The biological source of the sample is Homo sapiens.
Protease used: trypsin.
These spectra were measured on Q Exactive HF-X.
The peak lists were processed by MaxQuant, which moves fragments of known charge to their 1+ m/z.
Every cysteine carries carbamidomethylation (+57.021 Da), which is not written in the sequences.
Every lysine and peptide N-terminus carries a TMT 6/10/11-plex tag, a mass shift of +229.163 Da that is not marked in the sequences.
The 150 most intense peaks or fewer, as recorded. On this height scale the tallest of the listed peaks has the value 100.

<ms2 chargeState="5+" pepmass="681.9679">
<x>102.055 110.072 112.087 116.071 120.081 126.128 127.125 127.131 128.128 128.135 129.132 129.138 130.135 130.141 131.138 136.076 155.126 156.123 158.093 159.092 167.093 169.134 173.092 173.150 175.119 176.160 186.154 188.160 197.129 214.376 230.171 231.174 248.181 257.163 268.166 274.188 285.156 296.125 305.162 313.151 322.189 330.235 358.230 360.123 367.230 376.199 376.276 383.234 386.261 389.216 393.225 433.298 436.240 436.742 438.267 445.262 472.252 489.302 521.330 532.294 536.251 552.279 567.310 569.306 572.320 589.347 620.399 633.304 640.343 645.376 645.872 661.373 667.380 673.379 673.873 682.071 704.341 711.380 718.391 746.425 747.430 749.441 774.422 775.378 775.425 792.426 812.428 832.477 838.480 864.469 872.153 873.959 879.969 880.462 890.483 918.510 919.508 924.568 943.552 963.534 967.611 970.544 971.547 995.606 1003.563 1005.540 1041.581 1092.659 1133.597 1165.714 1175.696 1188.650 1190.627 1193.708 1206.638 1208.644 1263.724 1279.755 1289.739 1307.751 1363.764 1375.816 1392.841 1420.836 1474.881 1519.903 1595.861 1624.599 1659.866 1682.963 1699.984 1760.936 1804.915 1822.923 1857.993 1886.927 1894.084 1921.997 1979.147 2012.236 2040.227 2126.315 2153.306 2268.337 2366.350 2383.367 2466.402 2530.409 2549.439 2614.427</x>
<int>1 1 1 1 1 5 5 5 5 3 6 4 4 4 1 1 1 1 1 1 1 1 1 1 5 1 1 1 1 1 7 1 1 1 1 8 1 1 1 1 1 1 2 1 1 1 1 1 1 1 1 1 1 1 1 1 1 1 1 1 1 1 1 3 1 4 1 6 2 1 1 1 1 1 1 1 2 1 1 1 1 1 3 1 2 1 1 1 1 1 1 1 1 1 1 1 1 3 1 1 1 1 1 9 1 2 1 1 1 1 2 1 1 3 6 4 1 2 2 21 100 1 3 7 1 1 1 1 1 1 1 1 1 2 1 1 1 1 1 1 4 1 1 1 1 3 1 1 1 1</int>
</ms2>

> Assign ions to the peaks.
175.119 = y1 +R; 274.188 = y2 +V; 389.216 = y3 +D; 536.251 = y4 +M(ox); 633.304 = y5 +P; 704.341 = y6 +A; 775.378 = y7 +A; 1886.927 = y14; 367.230 = b1 +H; 438.267 = b2 +A; 567.310 = b3 +E; 924.568 = b4 +K; 995.606 = b5 +A; 1092.659 = b6 +P; 1193.708 = b7 +T; 1307.751 = b8 +N; 1420.836 = b9 +I; 1519.903 = b10 +V; 1682.963 = b11 +Y; 2040.227 = b12 +K; 2153.306 = b13 +I; 2268.337 = b14 +D; 2383.367 = b15 +D; 2530.409 = b16 +M(ox); 158.093 = y1-NH3; 257.163 = y2-NH3; 472.252 = y4-CH4SO; 569.306 = y5-CH4SO; 640.343 = y6-CH4SO; 711.380 = y7-CH4SO; 812.428 = y8-CH4SO; 1659.866 = y13-CH4SO; 1822.923 = y14-CH4SO; 1921.997 = y15-CH4SO; 489.302 = b5-H2O 2+; 1175.696 = b7-H2O; 1289.739 = b8-H2O; 645.376 = b8-H2O 2+; 2366.350 = b15-NH3; 2466.402 = b16-CH4SO; 2614.427 = b17-NH3; 967.611 = a5; 1165.714 = a7; 1279.755 = a8; 1392.841 = a9; 2012.236 = a12; 313.151 = internal PTN; 360.123 = internal PM(ox)D; 620.399 = internal VYK; 749.441 = internal YKID; 102.055 = immonium E; 110.072 = immonium H; 112.087 = immonium R-NH3; 136.076 = immonium Y; 230.171 = whole tag; 126.128 = reporter ion; 127.125 = reporter ion; 127.131 = reporter ion; 128.128 = reporter ion; 128.135 = reporter ion; 129.132 = reporter ion; 129.138 = reporter ion; 130.135 = reporter ion; 130.141 = reporter ion; 131.138 = reporter ion; 231.174 = whole tag iso1; 645.872 = b8-H2O 2+ iso1

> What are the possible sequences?
HAEKAPTNIVYKIDDM(ox)TAAPM(ox)DVR (prob. 99%)

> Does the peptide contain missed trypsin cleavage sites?
The count is 2, after K4 and K12.